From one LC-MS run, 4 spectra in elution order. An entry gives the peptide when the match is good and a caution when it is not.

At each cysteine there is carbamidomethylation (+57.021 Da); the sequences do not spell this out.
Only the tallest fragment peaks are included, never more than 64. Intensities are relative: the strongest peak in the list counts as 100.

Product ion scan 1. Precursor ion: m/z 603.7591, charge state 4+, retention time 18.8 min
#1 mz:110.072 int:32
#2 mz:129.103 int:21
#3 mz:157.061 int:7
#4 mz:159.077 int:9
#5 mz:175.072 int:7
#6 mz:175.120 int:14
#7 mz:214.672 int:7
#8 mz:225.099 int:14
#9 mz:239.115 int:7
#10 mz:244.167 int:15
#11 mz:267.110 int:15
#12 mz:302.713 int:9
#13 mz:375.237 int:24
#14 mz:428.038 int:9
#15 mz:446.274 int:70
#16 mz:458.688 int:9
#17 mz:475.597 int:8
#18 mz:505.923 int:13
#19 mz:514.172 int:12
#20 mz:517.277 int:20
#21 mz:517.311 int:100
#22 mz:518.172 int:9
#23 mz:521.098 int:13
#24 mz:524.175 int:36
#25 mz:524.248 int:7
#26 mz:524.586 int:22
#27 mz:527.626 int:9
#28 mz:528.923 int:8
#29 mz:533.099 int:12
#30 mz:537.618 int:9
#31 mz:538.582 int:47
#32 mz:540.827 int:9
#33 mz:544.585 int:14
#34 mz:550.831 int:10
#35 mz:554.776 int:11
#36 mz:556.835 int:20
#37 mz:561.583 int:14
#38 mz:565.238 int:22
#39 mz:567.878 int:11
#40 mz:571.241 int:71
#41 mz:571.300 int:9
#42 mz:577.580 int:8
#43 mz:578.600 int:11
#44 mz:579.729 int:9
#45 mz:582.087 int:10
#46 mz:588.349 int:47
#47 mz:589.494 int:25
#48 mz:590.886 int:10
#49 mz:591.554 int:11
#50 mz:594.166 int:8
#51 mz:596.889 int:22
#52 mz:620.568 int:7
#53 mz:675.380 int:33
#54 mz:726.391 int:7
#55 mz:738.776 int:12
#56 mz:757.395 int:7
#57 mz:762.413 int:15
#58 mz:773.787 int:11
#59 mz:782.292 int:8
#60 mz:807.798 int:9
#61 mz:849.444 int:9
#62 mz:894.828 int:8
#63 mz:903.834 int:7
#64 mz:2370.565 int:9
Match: HSDSGS[+79.9663]DSKHDATASSSSAAATVR (long shot, 25%); HSDSGSDS[+79.9663]KHDATASSSSAAATVR (long shot, 25%); HSDS[+79.9663]GSDSKHDATASSSSAAATVR (long shot, 25%); HSDSGSDSKHDAT[+79.9663]ASSSSAAATVR (long shot, 5%)
These differ only in where the modification sits.
Protein: Protein bassoon (BSN, Q9UPA5)
Annotation, assuming the first:
#1 mz:110.072 int:32 = Imm-H
#2 mz:129.103 int:21 = unknown
#3 mz:157.061 int:7 = unknown
#4 mz:159.077 int:9 = unknown
#5 mz:175.072 int:7 = unknown
#6 mz:175.120 int:14 = y1
#7 mz:214.672 int:7 = unknown
#8 mz:225.099 int:14 = b2
#9 mz:239.115 int:7 = unknown
#10 mz:244.167 int:15 = unknown
#11 mz:267.110 int:15 = unknown
#12 mz:302.713 int:9 = unknown
#13 mz:375.237 int:24 = y3
#14 mz:428.038 int:9 = unknown
#15 mz:446.274 int:70 = y4
#16 mz:458.688 int:9 = unknown
#17 mz:475.597 int:8 = unknown
#18 mz:505.923 int:13 = unknown
#19 mz:514.172 int:12 = unknown
#20 mz:517.277 int:20 = unknown
#21 mz:517.311 int:100 = y5
#22 mz:518.172 int:9 = unknown
#23 mz:521.098 int:13 = unknown
#24 mz:524.175 int:36 = unknown
#25 mz:524.248 int:7 = unknown
#26 mz:524.586 int:22 = unknown
#27 mz:527.626 int:9 = unknown
#28 mz:528.923 int:8 = unknown
#29 mz:533.099 int:12 = unknown
#30 mz:537.618 int:9 = unknown
#31 mz:538.582 int:47 = unknown
#32 mz:540.827 int:9 = unknown
#33 mz:544.585 int:14 = unknown
#34 mz:550.831 int:10 = unknown
#35 mz:554.776 int:11 = unknown
#36 mz:556.835 int:20 = unknown
#37 mz:561.583 int:14 = unknown
#38 mz:565.238 int:22 = unknown
#39 mz:567.878 int:11 = unknown
#40 mz:571.241 int:71 = unknown
#41 mz:571.300 int:9 = unknown
#42 mz:577.580 int:8 = unknown
#43 mz:578.600 int:11 = unknown
#44 mz:579.729 int:9 = unknown
#45 mz:582.087 int:10 = unknown
#46 mz:588.349 int:47 = y6
#47 mz:589.494 int:25 = unknown
#48 mz:590.886 int:10 = unknown
#49 mz:591.554 int:11 = unknown
#50 mz:594.166 int:8 = unknown
#51 mz:596.889 int:22 = unknown
#52 mz:620.568 int:7 = unknown
#53 mz:675.380 int:33 = y7
#54 mz:726.391 int:7 = unknown
#55 mz:738.776 int:12 = b14(2+)
#56 mz:757.395 int:7 = unknown
#57 mz:762.413 int:15 = y8
#58 mz:773.787 int:11 = unknown
#59 mz:782.292 int:8 = b15(2+)
#60 mz:807.798 int:9 = unknown
#61 mz:849.444 int:9 = y9
#62 mz:894.828 int:8 = unknown
#63 mz:903.834 int:7 = b18-18(2+)
#64 mz:2370.565 int:9 = unknown

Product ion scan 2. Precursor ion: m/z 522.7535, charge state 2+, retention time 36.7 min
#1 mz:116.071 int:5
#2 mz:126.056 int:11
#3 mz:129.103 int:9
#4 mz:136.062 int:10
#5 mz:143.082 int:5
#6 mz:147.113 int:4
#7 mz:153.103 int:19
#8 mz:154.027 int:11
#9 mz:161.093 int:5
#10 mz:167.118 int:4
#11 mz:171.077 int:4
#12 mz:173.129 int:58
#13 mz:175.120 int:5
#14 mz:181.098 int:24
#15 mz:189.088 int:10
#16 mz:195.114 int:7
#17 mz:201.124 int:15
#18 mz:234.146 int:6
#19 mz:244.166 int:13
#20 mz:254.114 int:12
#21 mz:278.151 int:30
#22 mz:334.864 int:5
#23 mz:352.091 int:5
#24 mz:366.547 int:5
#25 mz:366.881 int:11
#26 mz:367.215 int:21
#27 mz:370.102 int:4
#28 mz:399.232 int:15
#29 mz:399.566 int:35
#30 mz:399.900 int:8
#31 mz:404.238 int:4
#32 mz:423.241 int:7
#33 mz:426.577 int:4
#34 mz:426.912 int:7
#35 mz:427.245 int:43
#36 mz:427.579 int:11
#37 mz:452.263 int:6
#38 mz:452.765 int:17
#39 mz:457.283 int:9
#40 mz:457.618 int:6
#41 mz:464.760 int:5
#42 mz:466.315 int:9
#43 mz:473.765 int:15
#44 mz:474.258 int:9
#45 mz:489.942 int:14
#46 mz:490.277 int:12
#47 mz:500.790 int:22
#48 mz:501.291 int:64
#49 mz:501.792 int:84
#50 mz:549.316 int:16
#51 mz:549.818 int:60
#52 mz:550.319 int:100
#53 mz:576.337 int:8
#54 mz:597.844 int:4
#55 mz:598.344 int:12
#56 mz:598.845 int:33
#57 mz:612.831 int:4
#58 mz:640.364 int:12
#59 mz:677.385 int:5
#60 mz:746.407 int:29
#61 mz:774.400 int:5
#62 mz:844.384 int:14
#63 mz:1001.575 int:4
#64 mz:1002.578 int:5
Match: TVS[+79.9663]TGTALSK (near certain, 98%)
Chemical formula: C40H74N11O19P; Protein: Optineurin (OPTN, Q96CV9)
Annotation:
#1 mz:116.071 int:5 = unknown
#2 mz:126.056 int:11 = unknown
#3 mz:129.103 int:9 = y1-18
#4 mz:136.062 int:10 = unknown
#5 mz:143.082 int:5 = unknown
#6 mz:147.113 int:4 = y1
#7 mz:153.103 int:19 = unknown
#8 mz:154.027 int:11 = unknown
#9 mz:161.093 int:5 = unknown
#10 mz:167.118 int:4 = unknown
#11 mz:171.077 int:4 = unknown
#12 mz:173.129 int:58 = a2
#13 mz:175.120 int:5 = unknown
#14 mz:181.098 int:24 = unknown
#15 mz:189.088 int:10 = unknown
#16 mz:195.114 int:7 = unknown
#17 mz:201.124 int:15 = b2
#18 mz:234.146 int:6 = y2
#19 mz:244.166 int:13 = unknown
#20 mz:254.114 int:12 = unknown
#21 mz:278.151 int:30 = unknown
#22 mz:334.864 int:5 = unknown
#23 mz:352.091 int:5 = unknown
#24 mz:366.547 int:5 = unknown
#25 mz:366.881 int:11 = unknown
#26 mz:367.215 int:21 = unknown
#27 mz:370.102 int:4 = unknown
#28 mz:399.232 int:15 = unknown
#29 mz:399.566 int:35 = unknown
#30 mz:399.900 int:8 = unknown
#31 mz:404.238 int:4 = unknown
#32 mz:423.241 int:7 = y9-98(2+)
#33 mz:426.577 int:4 = unknown
#34 mz:426.912 int:7 = unknown
#35 mz:427.245 int:43 = unknown
#36 mz:427.579 int:11 = unknown
#37 mz:452.263 int:6 = unknown
#38 mz:452.765 int:17 = unknown
#39 mz:457.283 int:9 = unknown
#40 mz:457.618 int:6 = unknown
#41 mz:464.760 int:5 = unknown
#42 mz:466.315 int:9 = unknown
#43 mz:473.765 int:15 = p-98(2+)
#44 mz:474.258 int:9 = unknown
#45 mz:489.942 int:14 = unknown
#46 mz:490.277 int:12 = unknown
#47 mz:500.790 int:22 = unknown
#48 mz:501.291 int:64 = unknown
#49 mz:501.792 int:84 = unknown
#50 mz:549.316 int:16 = unknown
#51 mz:549.818 int:60 = unknown
#52 mz:550.319 int:100 = unknown
#53 mz:576.337 int:8 = y6
#54 mz:597.844 int:4 = unknown
#55 mz:598.344 int:12 = unknown
#56 mz:598.845 int:33 = unknown
#57 mz:612.831 int:4 = unknown
#58 mz:640.364 int:12 = unknown
#59 mz:677.385 int:5 = y7
#60 mz:746.407 int:29 = y8-98
#61 mz:774.400 int:5 = unknown
#62 mz:844.384 int:14 = y8
#63 mz:1001.575 int:4 = unknown
#64 mz:1002.578 int:5 = unknown

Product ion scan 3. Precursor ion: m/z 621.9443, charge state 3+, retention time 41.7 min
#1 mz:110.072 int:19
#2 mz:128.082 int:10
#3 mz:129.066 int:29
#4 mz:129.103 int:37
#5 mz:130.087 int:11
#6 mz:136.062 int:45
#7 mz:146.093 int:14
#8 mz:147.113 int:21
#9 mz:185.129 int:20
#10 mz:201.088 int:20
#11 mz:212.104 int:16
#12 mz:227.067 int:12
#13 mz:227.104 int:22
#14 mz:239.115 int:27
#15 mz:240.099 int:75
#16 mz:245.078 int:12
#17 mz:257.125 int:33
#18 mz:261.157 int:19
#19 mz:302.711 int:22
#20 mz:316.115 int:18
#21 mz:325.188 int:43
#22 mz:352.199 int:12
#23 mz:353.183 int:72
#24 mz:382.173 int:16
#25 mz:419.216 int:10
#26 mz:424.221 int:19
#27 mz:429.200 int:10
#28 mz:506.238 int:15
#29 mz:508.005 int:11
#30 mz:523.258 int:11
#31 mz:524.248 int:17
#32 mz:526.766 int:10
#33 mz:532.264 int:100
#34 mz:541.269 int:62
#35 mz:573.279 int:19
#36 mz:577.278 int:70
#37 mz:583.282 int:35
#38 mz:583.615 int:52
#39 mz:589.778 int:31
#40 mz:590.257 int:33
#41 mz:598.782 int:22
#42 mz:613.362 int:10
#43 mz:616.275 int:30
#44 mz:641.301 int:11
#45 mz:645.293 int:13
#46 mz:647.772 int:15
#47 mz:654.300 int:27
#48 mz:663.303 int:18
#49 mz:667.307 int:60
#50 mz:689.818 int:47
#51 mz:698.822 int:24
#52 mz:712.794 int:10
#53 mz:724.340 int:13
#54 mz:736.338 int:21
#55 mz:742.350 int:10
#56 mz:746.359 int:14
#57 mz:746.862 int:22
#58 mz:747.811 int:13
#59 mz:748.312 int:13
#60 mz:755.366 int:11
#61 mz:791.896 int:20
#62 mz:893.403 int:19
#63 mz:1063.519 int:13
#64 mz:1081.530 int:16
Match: QQIAEDPELTHSS[+79.9663]SNK (long shot, 35%); QQIAEDPELTHS[+79.9663]SSNK (long shot, 30%); QQIAEDPELTHSSS[+79.9663]NK (long shot, 25%); QQIAEDPELT[+79.9663]HSSSNK (long shot, 10%)
These differ only in where the modification sits.
Protein: Ras-related protein Rab-23 (RAB23, Q9ULC3)
Annotation, assuming the first:
#1 mz:110.072 int:19 = Imm-H
#2 mz:128.082 int:10 = unknown
#3 mz:129.066 int:29 = unknown
#4 mz:129.103 int:37 = y1-18
#5 mz:130.087 int:11 = y1-17
#6 mz:136.062 int:45 = unknown
#7 mz:146.093 int:14 = unknown
#8 mz:147.113 int:21 = y1
#9 mz:185.129 int:20 = IA internal
#10 mz:201.088 int:20 = AE internal
#11 mz:212.104 int:16 = unknown
#12 mz:227.067 int:12 = ED-18 internal
#13 mz:227.104 int:22 = PE internal
#14 mz:239.115 int:27 = b2-18
#15 mz:240.099 int:75 = b2-17
#16 mz:245.078 int:12 = ED internal
#17 mz:257.125 int:33 = b2
#18 mz:261.157 int:19 = y2
#19 mz:302.711 int:22 = unknown
#20 mz:316.115 int:18 = AED internal
#21 mz:325.188 int:43 = unknown
#22 mz:352.199 int:12 = b3-18
#23 mz:353.183 int:72 = b3-17
#24 mz:382.173 int:16 = unknown
#25 mz:419.216 int:10 = unknown
#26 mz:424.221 int:19 = b4-17
#27 mz:429.200 int:10 = IAED internal
#28 mz:506.238 int:15 = unknown
#29 mz:508.005 int:11 = unknown
#30 mz:523.258 int:11 = unknown
#31 mz:524.248 int:17 = unknown
#32 mz:526.766 int:10 = unknown
#33 mz:532.264 int:100 = unknown
#34 mz:541.269 int:62 = y10-98(2+)
#35 mz:573.279 int:19 = unknown
#36 mz:577.278 int:70 = unknown
#37 mz:583.282 int:35 = unknown
#38 mz:583.615 int:52 = unknown
#39 mz:589.778 int:31 = unknown
#40 mz:590.257 int:33 = y10(2+)
#41 mz:598.782 int:22 = y11-98(2+)
#42 mz:613.362 int:10 = unknown
#43 mz:616.275 int:30 = p-17(3+)
#44 mz:641.301 int:11 = y6-98
#45 mz:645.293 int:13 = unknown
#46 mz:647.772 int:15 = y11(2+)
#47 mz:654.300 int:27 = unknown
#48 mz:663.303 int:18 = y12-98(2+)
#49 mz:667.307 int:60 = b6-18
#50 mz:689.818 int:47 = unknown
#51 mz:698.822 int:24 = y13-98(2+)
#52 mz:712.794 int:10 = unknown
#53 mz:724.340 int:13 = unknown
#54 mz:736.338 int:21 = unknown
#55 mz:742.350 int:10 = y7-98
#56 mz:746.359 int:14 = unknown
#57 mz:746.862 int:22 = unknown
#58 mz:747.811 int:13 = y13(2+)
#59 mz:748.312 int:13 = y13(2+)+i
#60 mz:755.366 int:11 = y14-98(2+)
#61 mz:791.896 int:20 = unknown
#62 mz:893.403 int:19 = b8-18
#63 mz:1063.519 int:13 = unknown
#64 mz:1081.530 int:16 = y10-98

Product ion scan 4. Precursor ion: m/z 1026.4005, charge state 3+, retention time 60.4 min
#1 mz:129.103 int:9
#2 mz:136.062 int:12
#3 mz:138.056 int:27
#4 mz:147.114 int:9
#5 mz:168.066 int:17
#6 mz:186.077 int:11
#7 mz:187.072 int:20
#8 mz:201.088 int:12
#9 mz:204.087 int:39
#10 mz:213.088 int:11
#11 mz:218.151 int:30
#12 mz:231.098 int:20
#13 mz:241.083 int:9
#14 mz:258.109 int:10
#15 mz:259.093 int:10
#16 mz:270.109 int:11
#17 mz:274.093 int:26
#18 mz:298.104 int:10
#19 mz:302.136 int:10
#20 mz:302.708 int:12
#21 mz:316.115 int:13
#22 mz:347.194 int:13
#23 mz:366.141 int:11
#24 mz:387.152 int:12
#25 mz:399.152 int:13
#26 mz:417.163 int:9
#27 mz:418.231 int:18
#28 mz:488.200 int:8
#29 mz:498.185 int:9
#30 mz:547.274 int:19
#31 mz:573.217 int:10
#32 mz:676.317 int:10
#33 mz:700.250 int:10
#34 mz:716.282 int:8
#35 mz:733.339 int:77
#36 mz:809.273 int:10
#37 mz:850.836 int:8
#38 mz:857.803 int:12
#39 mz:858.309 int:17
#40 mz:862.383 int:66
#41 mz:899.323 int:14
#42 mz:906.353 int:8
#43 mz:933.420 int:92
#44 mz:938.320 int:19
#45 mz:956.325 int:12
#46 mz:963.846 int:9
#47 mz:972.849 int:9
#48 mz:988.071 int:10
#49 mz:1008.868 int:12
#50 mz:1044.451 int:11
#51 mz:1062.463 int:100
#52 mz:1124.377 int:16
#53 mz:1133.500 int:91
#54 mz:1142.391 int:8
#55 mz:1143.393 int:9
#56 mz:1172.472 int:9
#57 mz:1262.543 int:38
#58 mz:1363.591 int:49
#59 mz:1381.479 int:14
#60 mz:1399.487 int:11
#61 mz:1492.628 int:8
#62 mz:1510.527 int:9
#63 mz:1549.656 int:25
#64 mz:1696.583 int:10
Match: EGSS[+79.9663]EKEEGEQEEGETEAEAEGEEAEAK (toss-up, 55%); EGS[+79.9663]SEKEEGEQEEGETEAEAEGEEAEAK (toss-up, 45%)
These differ only in where the modification sits.
Protein: Neurofilament medium polypeptide (NEFM, P07197)
Annotation, assuming the first:
#1 mz:129.103 int:9 = y1-18
#2 mz:136.062 int:12 = unknown
#3 mz:138.056 int:27 = unknown
#4 mz:147.114 int:9 = y1
#5 mz:168.066 int:17 = unknown
#6 mz:186.077 int:11 = unknown
#7 mz:187.072 int:20 = b2
#8 mz:201.088 int:12 = EA internal
#9 mz:204.087 int:39 = unknown
#10 mz:213.088 int:11 = ET-18 internal
#11 mz:218.151 int:30 = y2
#12 mz:231.098 int:20 = ET internal
#13 mz:241.083 int:9 = EE-18 internal
#14 mz:258.109 int:10 = EQ internal
#15 mz:259.093 int:10 = EE internal
#16 mz:270.109 int:11 = unknown
#17 mz:274.093 int:26 = unknown
#18 mz:298.104 int:10 = EEG-18 internal
#19 mz:302.136 int:10 = TEA internal
#20 mz:302.708 int:12 = unknown
#21 mz:316.115 int:13 = EEG internal
#22 mz:347.194 int:13 = y3
#23 mz:366.141 int:11 = unknown
#24 mz:387.152 int:12 = EQE internal
#25 mz:399.152 int:13 = unknown
#26 mz:417.163 int:9 = EGET internal
#27 mz:418.231 int:18 = y4
#28 mz:488.200 int:8 = unknown
#29 mz:498.185 int:9 = unknown
#30 mz:547.274 int:19 = y5
#31 mz:573.217 int:10 = unknown
#32 mz:676.317 int:10 = y6
#33 mz:700.250 int:10 = b12(2+)
#34 mz:716.282 int:8 = unknown
#35 mz:733.339 int:77 = y7
#36 mz:809.273 int:10 = b7-18
#37 mz:850.836 int:8 = unknown
#38 mz:857.803 int:12 = b15(2+)
#39 mz:858.309 int:17 = b15(2+)+i
#40 mz:862.383 int:66 = y8
#41 mz:899.323 int:14 = b16-18(2+)
#42 mz:906.353 int:8 = unknown
#43 mz:933.420 int:92 = y9
#44 mz:938.320 int:19 = b8-18
#45 mz:956.325 int:12 = b8
#46 mz:963.846 int:9 = b17-18(2+)
#47 mz:972.849 int:9 = b17(2+)
#48 mz:988.071 int:10 = unknown
#49 mz:1008.868 int:12 = unknown
#50 mz:1044.451 int:11 = y10-18
#51 mz:1062.463 int:100 = y10
#52 mz:1124.377 int:16 = b10-18
#53 mz:1133.500 int:91 = y11
#54 mz:1142.391 int:8 = b10
#55 mz:1143.393 int:9 = b10+i
#56 mz:1172.472 int:9 = b11-98
#57 mz:1262.543 int:38 = y12
#58 mz:1363.591 int:49 = y13
#59 mz:1381.479 int:14 = b12-18
#60 mz:1399.487 int:11 = b12
#61 mz:1492.628 int:8 = y14
#62 mz:1510.527 int:9 = b13-18
#63 mz:1549.656 int:25 = y15
#64 mz:1696.583 int:10 = b15-18

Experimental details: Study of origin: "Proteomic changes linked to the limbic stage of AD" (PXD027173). The sample was prepared from Homo sapiens. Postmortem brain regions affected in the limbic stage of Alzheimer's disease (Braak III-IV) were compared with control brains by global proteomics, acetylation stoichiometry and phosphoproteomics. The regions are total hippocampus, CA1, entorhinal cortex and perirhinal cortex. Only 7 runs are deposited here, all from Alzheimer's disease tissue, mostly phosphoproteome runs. Conditions of this sample: material: brain tissue, perirhinal cortex; clinical group: Alzheimer's disease (Braak stage III-IV); extract: Fe(III)-IMAC phosphopeptide enrichment. The protease here was trypsin. Instrument = Q Exactive HF; fragmentation = HCD.